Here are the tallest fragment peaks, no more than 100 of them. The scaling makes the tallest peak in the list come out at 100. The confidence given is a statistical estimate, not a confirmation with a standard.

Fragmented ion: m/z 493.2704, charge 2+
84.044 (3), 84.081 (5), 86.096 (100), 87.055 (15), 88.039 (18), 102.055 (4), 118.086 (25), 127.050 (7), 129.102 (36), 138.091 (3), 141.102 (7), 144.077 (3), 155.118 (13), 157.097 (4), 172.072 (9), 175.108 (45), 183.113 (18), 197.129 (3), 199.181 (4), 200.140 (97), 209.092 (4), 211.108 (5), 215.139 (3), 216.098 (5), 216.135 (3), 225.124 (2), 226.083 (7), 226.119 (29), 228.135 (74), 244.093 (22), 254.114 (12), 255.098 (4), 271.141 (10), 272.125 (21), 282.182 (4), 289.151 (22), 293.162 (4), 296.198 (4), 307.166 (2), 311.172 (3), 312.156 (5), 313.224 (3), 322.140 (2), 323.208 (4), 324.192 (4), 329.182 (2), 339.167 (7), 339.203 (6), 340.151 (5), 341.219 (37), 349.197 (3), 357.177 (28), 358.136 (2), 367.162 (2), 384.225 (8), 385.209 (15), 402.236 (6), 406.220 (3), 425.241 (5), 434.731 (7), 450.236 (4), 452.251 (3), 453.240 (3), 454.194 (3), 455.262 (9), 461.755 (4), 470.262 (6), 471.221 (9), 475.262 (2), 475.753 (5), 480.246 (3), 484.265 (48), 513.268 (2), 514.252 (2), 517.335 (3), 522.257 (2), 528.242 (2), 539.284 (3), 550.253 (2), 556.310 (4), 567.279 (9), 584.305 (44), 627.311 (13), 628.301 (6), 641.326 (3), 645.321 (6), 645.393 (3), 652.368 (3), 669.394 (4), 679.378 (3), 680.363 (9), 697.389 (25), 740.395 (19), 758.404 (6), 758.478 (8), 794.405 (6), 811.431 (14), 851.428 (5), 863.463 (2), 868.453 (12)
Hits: {"NLINEINGV": 0.99}
PTMs: none; Error: +2.3 ppm; Bonds covered: 7 of 8; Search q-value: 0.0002; Protein match: Eukaryotic translation initiation factor 4 gamma 3 (EIF4G3, O43432); Taxon: Homo sapiens; Neutral mass: 984.526 Da
Explained peaks:
- 84.044: imm(E-H2O)
- 86.096: imm(L/I)
- 87.055: a1
- 102.055: imm(E)
- 118.086: y1
- 144.077: int NG-CO
- 157.097: y2-H2O
- 172.072: int NG
- 175.108: y2
- 200.140: a2
- 211.108: b2-NH3
- 216.098: int NE-CO
- 226.083: int NE-H2O
- 228.135: b2
- 244.093: int NE
- 271.141: y3-H2O
- 272.125: y3-NH3
- 289.151: y3
- 313.224: a3
- 323.208: b3-H2O
- 324.192: b3-NH3
- 339.167: int INE-H2O
- 341.219: b3
- 357.177: int INE
- 384.225: y4-H2O
- 385.209: y4-NH3
- 402.236: y4
- 455.262: b4
- 470.262: int LINE
- 471.221: int NEIN
- 484.265: p-H2O++
- 513.268: y5-H2O
- 514.252: y5-NH3
- 556.310: a5
- 567.279: b5-NH3
- 584.305: b5
- 627.311: y6-H2O
- 628.301: y6-NH3
- 645.321: y6
- 669.394: a6
- 679.378: b6-H2O
- 680.363: b6-NH3
- 697.389: b6
- 740.395: y7-H2O
- 758.404: y7
- 794.405: b7-NH3
- 811.431: b7
- 851.428: b8-NH3
- 868.453: b8

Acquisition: Sample: Homo sapiens. The peptides were measured without protease digestion. Recorded with HCD fragmentation (instrument: Orbitrap Fusion).